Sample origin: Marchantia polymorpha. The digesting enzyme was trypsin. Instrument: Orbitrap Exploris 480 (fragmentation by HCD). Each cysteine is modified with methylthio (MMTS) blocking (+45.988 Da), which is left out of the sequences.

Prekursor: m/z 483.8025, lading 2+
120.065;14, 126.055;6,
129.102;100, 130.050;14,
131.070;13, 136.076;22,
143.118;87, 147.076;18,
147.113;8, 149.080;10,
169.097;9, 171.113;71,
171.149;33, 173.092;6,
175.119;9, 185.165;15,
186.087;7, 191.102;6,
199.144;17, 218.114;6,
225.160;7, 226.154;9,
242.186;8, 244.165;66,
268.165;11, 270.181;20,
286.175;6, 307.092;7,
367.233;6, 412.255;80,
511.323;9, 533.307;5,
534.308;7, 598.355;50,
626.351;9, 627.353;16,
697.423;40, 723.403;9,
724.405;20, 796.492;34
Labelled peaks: 129.10 is y1-18, 143.12 is a2, 412.26 is y4, 171.11 is b2, 244.17 is y2, 598.36 is y6, 697.42 is y7, 796.49 is y8, 171.15 is internal-VV-28, 270.18 is b3, 199.14 is internal-VV, 268.17 is internal-VPA, 169.10 is internal-PA, 226.15 is y2-18, 511.32 is y5, 242.19 is a3, 147.11 is y1, 286.18 is internal-VVS
Proposed peptide: AVVVSVPAPK (very strong)
PTMs: none
Elemental formula: C45H79N11O12
Monoisotopic mass: 965.5910 Da
Mass error: -0.5 ppm
Matched intensity: 74%
Neutral mass: 965.590 Da
Stretches of unproven order: A1-V2, P7-A8